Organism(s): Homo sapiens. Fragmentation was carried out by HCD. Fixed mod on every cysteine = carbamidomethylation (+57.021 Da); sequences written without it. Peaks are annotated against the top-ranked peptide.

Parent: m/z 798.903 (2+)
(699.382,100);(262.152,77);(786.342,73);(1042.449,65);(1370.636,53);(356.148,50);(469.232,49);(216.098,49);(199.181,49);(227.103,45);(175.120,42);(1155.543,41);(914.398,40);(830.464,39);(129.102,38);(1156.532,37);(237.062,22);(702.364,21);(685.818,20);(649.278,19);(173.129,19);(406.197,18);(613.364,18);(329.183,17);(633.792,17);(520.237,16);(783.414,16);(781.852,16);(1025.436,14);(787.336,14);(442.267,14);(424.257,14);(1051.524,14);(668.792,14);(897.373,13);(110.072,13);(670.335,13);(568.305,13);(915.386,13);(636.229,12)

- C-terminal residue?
  Arginine [R].

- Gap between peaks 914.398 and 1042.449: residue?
  Observed 128.051, residue mass 128.059, matched to glutamine (Q).

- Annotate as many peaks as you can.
  175.120: y1 +R; 262.152: y2 +S; 520.237: y4 +EE; 649.278: y5 +E; 786.342: y6 +H; 914.398: y7 +Q; 1042.449: y8 +Q; 1155.543: y9 +L; 1370.636: y11 +SQ; 685.818: y11 2+; 442.267: b4; 897.373: y7-NH3; 1025.436: y8-NH3; 633.792: y10-NH3 2+; 424.257: b4-H2O; 199.181: a2; 216.098: int(SQ); 329.183: int(LSQ); 110.072: H immonium

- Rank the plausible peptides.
  LLSQLQQHEEESR (99%)

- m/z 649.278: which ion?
  The ion y5 accounts for m/z 649.278: the last 5 residues (EEESR), charge 1+.

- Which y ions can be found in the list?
  y1, y2, y4, y5, y6, y7, y8, y9 and y11.